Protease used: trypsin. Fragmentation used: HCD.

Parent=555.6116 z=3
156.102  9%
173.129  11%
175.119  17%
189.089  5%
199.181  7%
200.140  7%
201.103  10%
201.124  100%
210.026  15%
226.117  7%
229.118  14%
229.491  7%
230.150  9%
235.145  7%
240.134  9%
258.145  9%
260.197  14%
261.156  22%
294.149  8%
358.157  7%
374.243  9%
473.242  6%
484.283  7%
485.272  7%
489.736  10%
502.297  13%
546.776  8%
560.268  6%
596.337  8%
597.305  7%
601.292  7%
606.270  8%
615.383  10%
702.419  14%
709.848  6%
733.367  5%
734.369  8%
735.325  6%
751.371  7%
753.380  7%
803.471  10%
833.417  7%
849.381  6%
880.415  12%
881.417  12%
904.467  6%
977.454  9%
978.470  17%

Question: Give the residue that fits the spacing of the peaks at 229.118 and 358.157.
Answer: Gap of 129.039 observed, consistent with residue mass 129.043 for glutamate (E).

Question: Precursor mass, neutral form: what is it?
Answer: Neutral mass: 1663.813 Da; formula: (m/z − 1.00728) × 3.

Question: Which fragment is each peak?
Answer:
261.156: y2
374.243: y3
502.297: y4
615.383: y5
702.419: y6
803.471: y7
229.118: b2
358.157: b3
601.292: b5
485.272: y4-NH3
473.242: y8-H2O++
709.848: y12-H2O++
201.124: a2
189.089: TS internal
230.150: EK-CO internal
240.134: EK-H2O internal
258.145: EK internal

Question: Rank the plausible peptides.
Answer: DIEKDTC(+57.02)TSIQINK, probability 99%

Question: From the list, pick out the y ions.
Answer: y2, y3, y4, y5, y6 and y7.